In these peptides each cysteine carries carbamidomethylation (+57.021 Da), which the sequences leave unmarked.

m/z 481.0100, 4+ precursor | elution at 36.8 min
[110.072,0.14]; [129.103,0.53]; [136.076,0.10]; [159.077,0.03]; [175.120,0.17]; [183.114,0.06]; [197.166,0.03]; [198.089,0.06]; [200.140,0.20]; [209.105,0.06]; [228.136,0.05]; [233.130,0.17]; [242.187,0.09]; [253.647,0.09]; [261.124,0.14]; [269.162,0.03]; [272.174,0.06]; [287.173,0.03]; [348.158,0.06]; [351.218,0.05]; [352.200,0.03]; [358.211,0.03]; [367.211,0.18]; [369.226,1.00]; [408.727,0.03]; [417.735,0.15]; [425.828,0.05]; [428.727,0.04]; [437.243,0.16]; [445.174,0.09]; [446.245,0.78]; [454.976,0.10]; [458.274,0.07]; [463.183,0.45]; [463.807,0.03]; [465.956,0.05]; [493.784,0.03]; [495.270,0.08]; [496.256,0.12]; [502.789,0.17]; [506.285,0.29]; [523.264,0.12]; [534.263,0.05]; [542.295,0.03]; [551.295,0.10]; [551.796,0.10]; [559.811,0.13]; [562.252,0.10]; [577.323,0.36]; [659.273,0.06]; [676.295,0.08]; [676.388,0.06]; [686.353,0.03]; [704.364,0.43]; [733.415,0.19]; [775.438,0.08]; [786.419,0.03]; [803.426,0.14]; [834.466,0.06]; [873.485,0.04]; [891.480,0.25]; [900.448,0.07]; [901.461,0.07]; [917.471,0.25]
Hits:
1. KIPYSDVNIGTGVAHPPR: 90%
Modified residues: none
Molecular formula: C86H137N25O25
Calculated mass: 1920.0217 Da
Explained intensity: 80%
Protein's organism: Homo sapiens
Neutral mass: 1920.011 Da
Order not shown by the fragments: K1-I2, P3-D6
Assignments:
110.072: H immonium
136.076: Y immonium
159.077: internal GT
175.120: y1
200.140: internal NI-28
209.105: internal AH
228.136: internal NI
233.130: internal PY-28
242.187: b2
253.647: y4^2
261.124: internal PY
272.174: y2
348.158: internal PYS
351.218: y3-18
352.200: y3-17
367.211: y7^2
369.226: y3
408.727: y8-18^2
417.735: y8^2
437.243: y9-18^2
446.245: y9^2
463.183: internal PYSD
493.784: y10-18^2
502.789: y10^2
506.285: y4
551.295: y11-17^2
551.796: y11-17^2 M+1
559.811: y11^2
562.252: internal PYSDV
577.323: y5
676.295: internal PYSDVN
676.388: y6
686.353: b6-18
704.364: b6
733.415: y7
775.438: a7
803.426: b7
834.466: y8
891.480: y9
900.448: b8-17
917.471: b8

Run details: Sample source (organism): Homo sapiens. Precursors were fragmented using HCD.